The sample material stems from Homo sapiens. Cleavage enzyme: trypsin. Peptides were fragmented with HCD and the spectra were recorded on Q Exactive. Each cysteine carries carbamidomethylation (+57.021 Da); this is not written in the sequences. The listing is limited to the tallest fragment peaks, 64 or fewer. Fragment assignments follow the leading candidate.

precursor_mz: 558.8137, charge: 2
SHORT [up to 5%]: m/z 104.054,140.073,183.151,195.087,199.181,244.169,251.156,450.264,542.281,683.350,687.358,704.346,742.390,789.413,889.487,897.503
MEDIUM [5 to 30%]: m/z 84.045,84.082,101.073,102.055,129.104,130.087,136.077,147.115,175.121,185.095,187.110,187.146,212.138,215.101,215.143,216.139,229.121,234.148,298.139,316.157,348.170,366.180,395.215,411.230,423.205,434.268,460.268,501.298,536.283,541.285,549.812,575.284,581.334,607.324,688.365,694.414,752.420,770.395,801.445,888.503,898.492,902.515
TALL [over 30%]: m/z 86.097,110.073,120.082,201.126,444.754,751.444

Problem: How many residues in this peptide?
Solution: Residues: 10.

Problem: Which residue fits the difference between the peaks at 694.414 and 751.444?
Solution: With a residue mass of 57.021, glycine (G) matches the gap of 57.030.

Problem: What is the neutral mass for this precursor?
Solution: It is 1115.613 Da, since (m/z − 1.00728) × 2 gives that value.

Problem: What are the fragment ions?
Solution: 147.115 = y1 +K | 234.148 = y2 +S | 434.268 = y4 +SL | 581.334 = y5 +F | 694.414 = y6 +L | 751.444 = y7 +G | 888.503 = y8 +H | 444.754 = y8^2 | 501.298 = y9^2 +I | 229.121 = b2 +DI | 366.180 = b3 +H | 423.205 = b4 +G | 536.283 = b5 +L | 683.350 = b6 +F | 770.395 = b7 +S | 129.104 = y1-18 | 130.087 = y1-17 | 216.139 = y2-18 | 348.170 = b3-18 | 201.126 = a2 | 549.812 = prec-18^2 | 84.082 = immonium K-17 | 86.097 = immonium L/I | 110.073 = immonium H | 120.082 = immonium F

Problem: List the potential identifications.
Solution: DIHGLFSLSK
ID confidence: near certain

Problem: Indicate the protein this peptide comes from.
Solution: Eukaryotic translation initiation factor 3 subunit A (EIF3A, Q14152), residues 255 to 264.

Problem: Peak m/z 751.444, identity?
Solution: Peak at m/z 751.444, assigned y7: the last 7 residues (GLFSLSK), charge 1+.

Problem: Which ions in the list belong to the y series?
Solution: y1, y2, y4, y5, y6, y7, y8 and y9.